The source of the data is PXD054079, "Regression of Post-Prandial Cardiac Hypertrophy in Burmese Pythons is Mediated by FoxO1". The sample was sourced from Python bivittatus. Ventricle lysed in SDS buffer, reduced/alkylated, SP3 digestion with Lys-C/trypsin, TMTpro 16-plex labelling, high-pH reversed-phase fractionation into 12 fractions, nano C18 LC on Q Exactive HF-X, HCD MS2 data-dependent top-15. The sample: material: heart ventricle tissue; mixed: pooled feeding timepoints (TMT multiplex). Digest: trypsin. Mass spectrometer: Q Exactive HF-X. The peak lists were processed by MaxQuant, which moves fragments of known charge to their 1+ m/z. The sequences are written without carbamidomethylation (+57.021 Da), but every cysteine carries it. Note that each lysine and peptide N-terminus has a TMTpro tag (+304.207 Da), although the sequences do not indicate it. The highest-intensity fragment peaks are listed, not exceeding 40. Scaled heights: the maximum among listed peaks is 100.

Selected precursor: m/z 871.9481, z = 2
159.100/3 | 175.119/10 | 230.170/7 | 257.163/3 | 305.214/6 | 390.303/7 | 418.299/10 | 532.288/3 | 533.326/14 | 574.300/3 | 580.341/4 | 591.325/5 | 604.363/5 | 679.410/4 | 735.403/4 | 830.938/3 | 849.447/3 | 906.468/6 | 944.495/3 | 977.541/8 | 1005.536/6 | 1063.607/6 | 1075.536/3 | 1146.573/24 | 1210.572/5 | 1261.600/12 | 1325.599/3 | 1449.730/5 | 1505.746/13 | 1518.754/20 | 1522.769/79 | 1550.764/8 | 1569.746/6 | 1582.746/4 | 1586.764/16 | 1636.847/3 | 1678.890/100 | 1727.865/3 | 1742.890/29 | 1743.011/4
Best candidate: IDAMNGVM[Oxidation]GPYVR (99%)
Mods: oxidation on M8
Molecular formula: C69[13C]7H124N18[15N]2O22S2
Theoretical neutral mass: 1741.8816 Da
Share of listed intensity explained: 39%
Backbone bonds with an ion: 9 of 12
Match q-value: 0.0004
From protein: Phosphoglucomutase-like protein 5 (PGM5, A0A9F2WHC1)
Protein positions: 227-239
Species: Python bivittatus
Neutral mass: 1741.882 Da
Order taken from the database: G9-V12
Fragment assignments: 175.119 = y1, 257.163 = y2-NH3, 305.214 = tag ion, 390.303 = a1, 418.299 = b1, 533.326 = b2, 574.300 = y5-NH3, 591.325 = y5, 604.363 = b3, 735.403 = b4, 849.447 = b5, 906.468 = b6, 944.495 = y9-CH4SO, 977.541 = a7, 1005.536 = b7, 1075.536 = y10-CH4SO, 1146.573 = y11-CH4SO, 1210.572 = y11, 1261.600 = y12-CH4SO, 1325.599 = y12, 1550.764 = b12-H2O, 1742.890 = precursor